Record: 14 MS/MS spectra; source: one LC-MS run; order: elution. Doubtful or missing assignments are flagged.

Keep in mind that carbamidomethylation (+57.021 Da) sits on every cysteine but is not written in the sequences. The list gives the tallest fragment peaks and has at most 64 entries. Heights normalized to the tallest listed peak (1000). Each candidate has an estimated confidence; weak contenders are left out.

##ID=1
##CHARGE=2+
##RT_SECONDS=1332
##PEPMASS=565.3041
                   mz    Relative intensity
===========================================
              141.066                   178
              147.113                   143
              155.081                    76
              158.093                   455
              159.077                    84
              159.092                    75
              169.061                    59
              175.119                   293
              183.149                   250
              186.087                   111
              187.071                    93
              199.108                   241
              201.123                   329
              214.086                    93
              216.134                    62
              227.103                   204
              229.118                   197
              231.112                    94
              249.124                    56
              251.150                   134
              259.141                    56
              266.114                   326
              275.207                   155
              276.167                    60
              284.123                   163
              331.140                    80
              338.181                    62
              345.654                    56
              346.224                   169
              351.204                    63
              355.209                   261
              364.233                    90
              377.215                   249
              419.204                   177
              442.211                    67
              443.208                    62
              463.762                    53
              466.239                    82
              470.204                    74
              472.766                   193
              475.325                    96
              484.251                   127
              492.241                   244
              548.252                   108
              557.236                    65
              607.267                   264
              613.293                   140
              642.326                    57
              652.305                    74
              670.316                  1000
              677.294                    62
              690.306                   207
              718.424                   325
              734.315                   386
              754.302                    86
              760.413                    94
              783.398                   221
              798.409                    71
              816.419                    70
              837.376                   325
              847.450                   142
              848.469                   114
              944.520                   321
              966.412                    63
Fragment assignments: 147.113 = y1; 275.207 = y2; 475.325 = y4; 718.424 = y6; 944.520 = y8; 472.766 = y8++; 186.087 = b2; 351.204 = y6-NH3++; 463.762 = y8-H2O++; 169.061 = b2-NH3; 266.114 = b3-NH3; 158.093 = a2; 284.123 = int(PEG); 331.140 = int(GWS); 470.204 = int(PEGW); 557.236 = int(PEGWS); 670.316 = int(PEGWSL); 159.092 = imm. W
Best candidate: NAPEGWSLKK
ID confidence: 99%
Monoisotopic mass: 1128.5928 Da | Backbone bonds with an ion: 5 of 9 | Stretches of unproven order: N1-A2, P3-E4, G5-W6, S7-L8

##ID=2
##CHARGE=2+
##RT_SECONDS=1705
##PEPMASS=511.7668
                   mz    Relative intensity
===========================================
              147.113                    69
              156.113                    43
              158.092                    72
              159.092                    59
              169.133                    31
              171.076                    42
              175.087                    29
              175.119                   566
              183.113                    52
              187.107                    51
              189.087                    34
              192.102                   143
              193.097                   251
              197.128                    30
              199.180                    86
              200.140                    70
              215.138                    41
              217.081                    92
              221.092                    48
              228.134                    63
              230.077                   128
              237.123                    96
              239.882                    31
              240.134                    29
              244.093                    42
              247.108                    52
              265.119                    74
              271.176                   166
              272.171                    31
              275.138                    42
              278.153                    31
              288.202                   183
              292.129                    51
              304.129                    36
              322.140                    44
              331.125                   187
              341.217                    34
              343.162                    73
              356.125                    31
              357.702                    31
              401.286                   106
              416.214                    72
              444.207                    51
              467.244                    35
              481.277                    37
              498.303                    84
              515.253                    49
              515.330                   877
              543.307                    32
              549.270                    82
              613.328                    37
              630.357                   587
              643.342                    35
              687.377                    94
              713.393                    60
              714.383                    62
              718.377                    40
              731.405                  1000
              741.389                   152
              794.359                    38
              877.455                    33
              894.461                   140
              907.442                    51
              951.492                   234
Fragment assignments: 175.119 = y1; 288.202 = y2; 401.286 = y3; 515.330 = y4; 630.357 = y5; 731.405 = y6; 894.461 = y7; 951.492 = y8; 292.129 = b3; 158.092 = y1-NH3; 271.176 = y2-NH3; 498.303 = y4-NH3; 613.328 = y5-NH3; 713.393 = y6-H2O; 714.383 = y6-NH3; 467.244 = y8-H2O++; 189.087 = int(TD-CO); 193.097 = int(GY-CO); 200.140 = int(NI-CO); 217.081 = int(TD); 221.092 = int(GY); 228.134 = int(NI); 230.077 = int(DN); 237.123 = int(YT-CO); 247.108 = int(YT-H2O); 265.119 = int(YT); 304.129 = int(GYT-H2O); 322.140 = int(GYT); 331.125 = int(TDN); 341.217 = int(NII); 343.162 = int(DNI); 444.207 = int(TDNI)
Best candidate: AGYTDNIIR
ID confidence: 99%
Monoisotopic mass: 1021.5193 Da | Backbone bonds with an ion: 8 of 8 | Stretches of unproven order: none

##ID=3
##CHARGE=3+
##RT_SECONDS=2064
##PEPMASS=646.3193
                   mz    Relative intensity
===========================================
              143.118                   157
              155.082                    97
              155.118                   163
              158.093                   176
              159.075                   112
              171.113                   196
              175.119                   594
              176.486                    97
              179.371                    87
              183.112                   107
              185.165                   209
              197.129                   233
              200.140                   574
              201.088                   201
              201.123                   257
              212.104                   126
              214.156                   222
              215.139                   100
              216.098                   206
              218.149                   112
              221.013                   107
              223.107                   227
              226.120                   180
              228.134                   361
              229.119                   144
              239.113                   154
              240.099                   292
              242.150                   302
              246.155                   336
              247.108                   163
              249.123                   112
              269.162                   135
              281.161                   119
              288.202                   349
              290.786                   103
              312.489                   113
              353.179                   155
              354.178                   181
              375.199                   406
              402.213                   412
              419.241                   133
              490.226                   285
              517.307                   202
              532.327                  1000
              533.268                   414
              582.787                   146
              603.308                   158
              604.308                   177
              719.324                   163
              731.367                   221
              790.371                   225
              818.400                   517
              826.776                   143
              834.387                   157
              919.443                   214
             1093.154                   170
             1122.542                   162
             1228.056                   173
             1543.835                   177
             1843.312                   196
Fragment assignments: 175.119 = y1; 246.155 = y2; 375.199 = y3; 490.226 = y4; 603.308 = y5; 731.367 = y6; 818.400 = y7; 242.150 = b2; 158.093 = y1-NH3; 353.179 = b3-NH3; 214.156 = a2; 604.308 = y5 isotope
Best candidate: LQQQLEYSQSQLDEAR selected as M+1
ID confidence: 99%
Monoisotopic mass: 1934.9334 Da | Backbone bonds with an ion: 8 of 15 | Stretches of unproven order: L1-Q2, Q3-Q9

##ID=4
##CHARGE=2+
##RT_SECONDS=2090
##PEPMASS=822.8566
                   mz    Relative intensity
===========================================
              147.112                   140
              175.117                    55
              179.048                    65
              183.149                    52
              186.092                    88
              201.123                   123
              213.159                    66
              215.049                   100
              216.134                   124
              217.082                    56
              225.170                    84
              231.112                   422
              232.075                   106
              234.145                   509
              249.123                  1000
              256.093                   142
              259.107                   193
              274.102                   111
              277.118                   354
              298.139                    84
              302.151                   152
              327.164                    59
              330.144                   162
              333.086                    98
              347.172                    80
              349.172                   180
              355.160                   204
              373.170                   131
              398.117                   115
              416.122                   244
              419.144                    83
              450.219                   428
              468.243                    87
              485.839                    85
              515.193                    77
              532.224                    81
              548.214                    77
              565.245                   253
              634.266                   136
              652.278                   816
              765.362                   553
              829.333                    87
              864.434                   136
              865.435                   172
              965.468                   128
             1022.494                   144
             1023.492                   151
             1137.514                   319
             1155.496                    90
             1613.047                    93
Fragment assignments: 147.112 = y1; 234.145 = y2; 349.172 = y3; 450.219 = y4; 565.245 = y5; 652.278 = y6; 765.362 = y7; 864.434 = y8; 965.468 = y9; 1022.494 = y10; 1137.514 = y11; 277.118 = b2; 216.134 = y2-H2O; 548.214 = y5-NH3; 634.266 = y6-H2O; 259.107 = b2-H2O; 330.144 = b3-H2O; 249.123 = a2; 201.123 = int(TV); 213.159 = int(VI); 217.082 = int(DT); 232.075 = int(AC); 256.093 = int(N[Deamidated]GT-H2O); 274.102 = int(N[Deamidated]GT); 333.086 = int(CN[Deamidated]G); 373.170 = int(N[Deamidated]GTV); 1023.492 = y10 isotope
Best candidate: EFACN[Deamidated]GTVISDTDSK
ID confidence: 90%
Monoisotopic mass: 1643.6985 Da | Backbone bonds with an ion: 12 of 14 | Stretches of unproven order: E1-F2, A3-C4

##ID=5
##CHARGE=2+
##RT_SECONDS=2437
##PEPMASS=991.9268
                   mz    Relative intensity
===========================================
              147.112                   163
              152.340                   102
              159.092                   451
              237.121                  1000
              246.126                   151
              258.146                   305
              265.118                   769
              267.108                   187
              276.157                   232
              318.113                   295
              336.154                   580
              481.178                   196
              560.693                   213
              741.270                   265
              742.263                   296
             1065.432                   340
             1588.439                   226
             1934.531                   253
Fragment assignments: 147.112 = y1; 276.157 = y2; 1065.432 = y8; 265.118 = b2; 336.154 = b3; 258.146 = y2-H2O; 237.121 = a2; 267.108 = int(HE); 318.113 = int(AMD); 159.092 = imm. W
Best candidate: TYAMDVVHECNEAWEK selected as M+1
ID confidence: 90%
Monoisotopic mass: 1980.8346 Da | Backbone bonds with an ion: 5 of 15 | Stretches of unproven order: T1-Y2, M4-H8, E9-W14

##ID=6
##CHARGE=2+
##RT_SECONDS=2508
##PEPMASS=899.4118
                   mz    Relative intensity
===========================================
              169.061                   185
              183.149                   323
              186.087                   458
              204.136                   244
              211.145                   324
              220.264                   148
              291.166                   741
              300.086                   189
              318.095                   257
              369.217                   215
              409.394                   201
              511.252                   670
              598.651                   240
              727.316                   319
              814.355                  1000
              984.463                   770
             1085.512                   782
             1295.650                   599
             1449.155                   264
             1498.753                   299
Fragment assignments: 204.136 = y2; 291.166 = y3; 511.252 = y5; 1085.512 = y11; 1295.650 = y13; 186.087 = b2; 814.355 = b8; 984.463 = b10; 169.061 = b2-NH3; 183.149 = int(PL-CO); 211.145 = int(PL); 318.095 = int(N[Deamidated]SD)
Best candidate: GQN[Deamidated]SDPLTGISSEGYSGK
ID confidence: 90%
Monoisotopic mass: 1796.8065 Da | Backbone bonds with an ion: 8 of 17 | Stretches of unproven order: G1-Q2, N3-D5, P6-L7, G9-I10, S11-E13, G14-Y15, G17-K18

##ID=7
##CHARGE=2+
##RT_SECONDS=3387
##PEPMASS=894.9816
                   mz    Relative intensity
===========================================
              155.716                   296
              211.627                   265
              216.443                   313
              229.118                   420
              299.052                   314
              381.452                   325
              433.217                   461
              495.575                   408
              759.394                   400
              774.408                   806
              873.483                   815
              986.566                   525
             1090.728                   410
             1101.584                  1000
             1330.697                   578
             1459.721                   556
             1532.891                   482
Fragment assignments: 433.217 = y5; 774.408 = y8; 873.483 = y9; 986.566 = y10; 1101.584 = y11; 229.118 = int(DI)
Best candidate: LSKEDIDIVEIVGGGSR selected as M+2
ID confidence: 90%
Monoisotopic mass: 1785.9472 Da | Backbone bonds with an ion: 5 of 16 | Stretches of unproven order: L1-I6, E10-V12, G13-R17

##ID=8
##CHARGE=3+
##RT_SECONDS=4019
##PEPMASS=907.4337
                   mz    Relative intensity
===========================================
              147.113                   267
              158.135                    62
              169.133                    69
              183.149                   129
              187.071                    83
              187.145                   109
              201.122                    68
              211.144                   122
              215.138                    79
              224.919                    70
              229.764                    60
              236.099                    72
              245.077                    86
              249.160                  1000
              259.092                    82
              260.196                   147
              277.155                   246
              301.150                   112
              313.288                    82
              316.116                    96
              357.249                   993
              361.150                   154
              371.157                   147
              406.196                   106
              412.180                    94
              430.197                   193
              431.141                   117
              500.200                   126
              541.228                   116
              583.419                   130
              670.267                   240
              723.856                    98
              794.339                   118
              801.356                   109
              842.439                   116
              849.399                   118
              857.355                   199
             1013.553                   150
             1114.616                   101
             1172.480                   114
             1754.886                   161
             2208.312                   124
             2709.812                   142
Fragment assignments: 147.113 = y1; 260.196 = y2; 357.249 = y3; 583.419 = y5; 1013.553 = y9; 1754.886 = y16; 277.155 = b2; 406.196 = b3; 249.160 = a2; 183.149 = int(LP-CO); 187.071 = int(DA); 211.144 = int(LP); 245.077 = int(EN[Deamidated]); 259.092 = int(EE); 301.150 = int(N[Deamidated]GK); 316.116 = int(DAE); 371.157 = int(PGTD); 431.141 = int(EEN[Deamidated]G); 500.200 = int(PGTDE)
Best candidate: YIEEN[Deamidated]GKEPGTDEELDAEDLLPLK selected as M+2
ID confidence: 90%
Monoisotopic mass: 2717.2807 Da | Backbone bonds with an ion: 8 of 23 | Stretches of unproven order: Y1-I2, E4-E8, P9-L15, D16-D19

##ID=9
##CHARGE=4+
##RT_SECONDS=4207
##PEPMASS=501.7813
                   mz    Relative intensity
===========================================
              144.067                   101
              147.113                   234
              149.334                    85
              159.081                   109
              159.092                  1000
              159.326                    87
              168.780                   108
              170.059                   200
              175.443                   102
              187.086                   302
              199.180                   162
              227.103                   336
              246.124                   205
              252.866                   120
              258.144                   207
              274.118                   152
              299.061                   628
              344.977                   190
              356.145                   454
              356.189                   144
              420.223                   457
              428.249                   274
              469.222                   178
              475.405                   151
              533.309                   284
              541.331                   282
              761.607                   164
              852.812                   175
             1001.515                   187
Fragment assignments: 147.113 = y1; 420.223 = y3; 533.309 = y4; 258.144 = b2; 428.249 = b4; 541.331 = b5; 227.103 = int(PE); 246.124 = int(SW-CO); 274.118 = int(SW); 356.145 = int(PEE); 159.092 = imm. W
Best candidate: KEIGLWFKPEELISWK selected as M+1
ID confidence: 90%
Monoisotopic mass: 2002.0928 Da | Backbone bonds with an ion: 6 of 15 | Stretches of unproven order: K1-E2, I3-G4, W6-L12, S14-W15

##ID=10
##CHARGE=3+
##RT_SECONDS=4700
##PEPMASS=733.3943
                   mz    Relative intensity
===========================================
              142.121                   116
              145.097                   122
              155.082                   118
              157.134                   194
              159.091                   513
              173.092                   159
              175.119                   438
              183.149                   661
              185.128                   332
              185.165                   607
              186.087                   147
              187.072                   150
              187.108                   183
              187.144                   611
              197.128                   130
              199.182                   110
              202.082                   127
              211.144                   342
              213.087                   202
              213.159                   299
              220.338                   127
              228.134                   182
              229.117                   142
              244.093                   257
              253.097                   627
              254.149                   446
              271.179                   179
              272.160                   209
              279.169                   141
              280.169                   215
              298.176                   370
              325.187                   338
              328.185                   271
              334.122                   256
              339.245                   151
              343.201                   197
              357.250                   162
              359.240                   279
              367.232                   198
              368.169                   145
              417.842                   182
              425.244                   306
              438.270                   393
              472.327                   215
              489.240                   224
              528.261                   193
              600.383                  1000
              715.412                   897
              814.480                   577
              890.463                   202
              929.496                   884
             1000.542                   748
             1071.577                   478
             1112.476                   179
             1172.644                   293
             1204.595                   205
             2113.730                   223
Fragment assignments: 175.119 = y1; 359.240 = y3; 472.327 = y4; 600.383 = y5; 715.412 = y6; 814.480 = y7; 929.496 = y8; 1000.542 = y9; 1071.577 = y10; 1172.644 = y11; 213.159 = b2; 328.185 = b3; 425.244 = b4; 271.179 = y2-NH3; 185.165 = a2; 145.097 = int(TA-CO); 155.082 = int(TA-H2O); 157.134 = int(LA-CO); 173.092 = int(TA); 183.149 = int(PI-CO); 185.128 = int(LA); 187.072 = int(EG); 211.144 = int(PI); 213.087 = int(DP); 229.117 = int(LD); 244.093 = int(DQ); 254.149 = int(GLT-H2O); 272.160 = int(GLT); 298.176 = int(PIS)
Best candidate: VLDPISTEGLTAADVDQLALR selected as M+1
ID confidence: 99%
Monoisotopic mass: 2196.1638 Da | Backbone bonds with an ion: 13 of 20 | Stretches of unproven order: V1-L2, I5-L10, A19-L20

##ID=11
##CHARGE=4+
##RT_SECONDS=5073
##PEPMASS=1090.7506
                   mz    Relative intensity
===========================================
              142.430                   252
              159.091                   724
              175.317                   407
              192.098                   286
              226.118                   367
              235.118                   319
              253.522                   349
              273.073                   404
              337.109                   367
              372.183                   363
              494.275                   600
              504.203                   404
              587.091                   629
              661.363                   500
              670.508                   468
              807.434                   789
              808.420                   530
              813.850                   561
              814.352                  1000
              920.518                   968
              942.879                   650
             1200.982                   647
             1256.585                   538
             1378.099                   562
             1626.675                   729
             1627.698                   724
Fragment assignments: 494.275 = y4; 1626.675 = y13; 813.850 = y13++; 807.434 = b7; 920.518 = b8; 661.363 = b6-H2O; 159.091 = imm. W; 814.352 = y13++ isotope
Best candidate: LDIHSIQIPDWINTALEPQCEPCPPHAYCYEDFTAR selected as M+3
ID confidence: 50%
Other possibilities: LDIHSIQIPDWIN[Deamidated]TALEPQCEPCPPHAYCYEDFTAR selected as M+2 - 10%; something else - 40%

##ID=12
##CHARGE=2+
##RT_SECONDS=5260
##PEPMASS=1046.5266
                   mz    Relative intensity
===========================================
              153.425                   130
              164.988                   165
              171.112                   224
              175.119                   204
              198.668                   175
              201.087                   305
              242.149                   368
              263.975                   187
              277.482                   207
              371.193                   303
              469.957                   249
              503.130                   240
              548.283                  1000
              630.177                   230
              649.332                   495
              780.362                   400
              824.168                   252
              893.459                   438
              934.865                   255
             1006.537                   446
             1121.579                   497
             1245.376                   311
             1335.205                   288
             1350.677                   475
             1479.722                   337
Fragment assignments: 175.119 = y1; 548.283 = y4; 649.332 = y5; 780.362 = y6; 893.459 = y7; 1006.537 = y8; 1121.579 = y9; 1350.677 = y11; 1479.722 = y12; 171.112 = b2; 242.149 = b3; 371.193 = b4; 201.087 = int(AE)
Best candidate: GLAELQETQDLLMTPFER selected as M+1
ID confidence: 99%
Monoisotopic mass: 2090.0354 Da | Backbone bonds with an ion: 12 of 17 | Stretches of unproven order: G1-L2, L5-Q6, T8-Q9, P15-E17

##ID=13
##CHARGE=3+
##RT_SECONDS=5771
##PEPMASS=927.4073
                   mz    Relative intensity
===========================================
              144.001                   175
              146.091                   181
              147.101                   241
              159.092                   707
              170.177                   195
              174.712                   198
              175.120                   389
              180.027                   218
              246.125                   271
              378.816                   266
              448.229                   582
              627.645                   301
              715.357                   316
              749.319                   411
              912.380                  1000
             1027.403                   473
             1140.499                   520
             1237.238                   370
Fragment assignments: 175.120 = y1; 448.229 = y3; 749.319 = y6; 912.380 = y7; 1027.403 = y8; 1140.499 = y9; 159.092 = imm. W
Best candidate: SGDECTVALLDQWYLDYGEDSWR selected as M+2
ID confidence: 90%
Monoisotopic mass: 2777.1915 Da | Backbone bonds with an ion: 6 of 22 | Stretches of unproven order: S1-Y14, G18-D20, S21-W22

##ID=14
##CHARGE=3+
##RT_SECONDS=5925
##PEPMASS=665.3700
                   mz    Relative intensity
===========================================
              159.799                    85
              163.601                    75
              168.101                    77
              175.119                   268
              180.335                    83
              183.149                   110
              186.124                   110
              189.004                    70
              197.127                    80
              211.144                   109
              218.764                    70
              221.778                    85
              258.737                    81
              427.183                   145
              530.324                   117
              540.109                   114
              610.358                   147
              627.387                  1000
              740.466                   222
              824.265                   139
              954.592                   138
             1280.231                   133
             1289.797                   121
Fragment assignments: 175.119 = y1; 530.324 = y4; 627.387 = y5; 740.466 = y6; 954.592 = y8; 186.124 = b2; 610.358 = y5-NH3; 183.149 = int(LP-CO); 197.127 = int(PV); 211.144 = int(LP); 427.183 = int(PVDD)
Best candidate: GKPVDDWIETLLPLLER
ID confidence: 90%
Monoisotopic mass: 1993.0884 Da | Backbone bonds with an ion: 6 of 16 | Stretches of unproven order: G1-K2, P3-E9, T10-L11, L14-E16

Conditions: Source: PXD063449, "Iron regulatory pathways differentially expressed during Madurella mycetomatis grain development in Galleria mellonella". The sample under study is from Madurella mycetomatis. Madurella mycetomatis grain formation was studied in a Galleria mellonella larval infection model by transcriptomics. Mycelia grown 7 days in iron-deplete medium, ground in liquid nitrogen, SDS lysis, FASP tryptic digest; 250 ng peptides on Dionex RSLCnano with Q Exactive, 2 h 13 min gradient, Top15 DDA; Proteome Discoverer search. Recorded for this sample: strain: MM55; material: mycelia; treatment: iron limitation; time: 7 days; medium: iron-deplete yeast nitrogen base with glucose and glutamine, pH 6.5; extract: SDS lysate, FASP tryptic digest. Cleaved with trypsin. MS2 spectra: HCD, acquired on Q Exactive.